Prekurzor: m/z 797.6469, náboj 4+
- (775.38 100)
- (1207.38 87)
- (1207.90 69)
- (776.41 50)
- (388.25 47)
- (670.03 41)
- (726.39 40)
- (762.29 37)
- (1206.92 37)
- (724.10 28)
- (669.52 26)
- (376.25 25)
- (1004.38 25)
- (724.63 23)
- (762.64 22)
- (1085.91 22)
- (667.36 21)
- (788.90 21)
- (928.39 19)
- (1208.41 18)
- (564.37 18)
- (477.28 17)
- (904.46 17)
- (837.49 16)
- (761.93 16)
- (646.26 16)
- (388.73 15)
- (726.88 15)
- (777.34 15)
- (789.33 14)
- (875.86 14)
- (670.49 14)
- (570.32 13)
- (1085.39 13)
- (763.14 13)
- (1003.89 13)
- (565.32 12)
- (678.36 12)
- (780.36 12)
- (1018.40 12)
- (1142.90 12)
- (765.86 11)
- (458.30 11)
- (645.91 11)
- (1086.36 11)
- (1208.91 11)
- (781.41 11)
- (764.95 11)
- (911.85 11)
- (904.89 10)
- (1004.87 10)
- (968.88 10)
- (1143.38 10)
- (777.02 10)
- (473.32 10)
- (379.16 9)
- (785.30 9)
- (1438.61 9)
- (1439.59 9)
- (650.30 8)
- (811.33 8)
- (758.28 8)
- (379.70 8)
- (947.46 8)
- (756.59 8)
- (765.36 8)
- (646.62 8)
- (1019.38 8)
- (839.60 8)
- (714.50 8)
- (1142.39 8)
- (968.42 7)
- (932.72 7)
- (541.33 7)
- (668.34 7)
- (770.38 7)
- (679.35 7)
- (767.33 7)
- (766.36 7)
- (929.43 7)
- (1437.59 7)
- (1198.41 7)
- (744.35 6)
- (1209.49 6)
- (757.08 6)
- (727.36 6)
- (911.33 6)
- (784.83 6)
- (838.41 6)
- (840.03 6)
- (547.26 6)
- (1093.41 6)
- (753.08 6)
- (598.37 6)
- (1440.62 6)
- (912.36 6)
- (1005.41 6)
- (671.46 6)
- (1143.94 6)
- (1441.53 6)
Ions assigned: y1 376.25, y2 477.28, y3 564.37, y4 678.36, y5 775.38, y5++ 388.25, y6 904.46, y7 1018.40, b2 458.30, b5 744.35, b8 1093.41, b12++ 811.33, b14++ 911.33, b15++ 968.42, b16++ 1003.89, b16+++ 670.03, b17++ 1085.39, b18+++ 762.29, b19++ 1207.38, b5-H2O 726.39, y4 isotope 679.35, y5 isotope 776.41, y7 isotope 1019.38
Suggested sequence: (tmt)-LDGQTPHDERQDSINAYNEPNSTK(tmt)
Match probability: 99%
Theoretical neutral mass: 3186.5583 Da
Mass error: +0.0 ppm
Explained intensity: 39%
Backbone bonds with an ion: 14 of 23
Neutral mass: 3186.558 Da

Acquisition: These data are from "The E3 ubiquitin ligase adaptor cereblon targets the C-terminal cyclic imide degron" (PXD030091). The study's record names Homo sapiens and Bos taurus. The sample: strain: HEK293T; material: cells. Protease used: trypsin. Peptides were fragmented with CID and the spectra were recorded on Orbitrap Fusion Lumos. The fragment scans are low resolution (about ±0.5 m/z).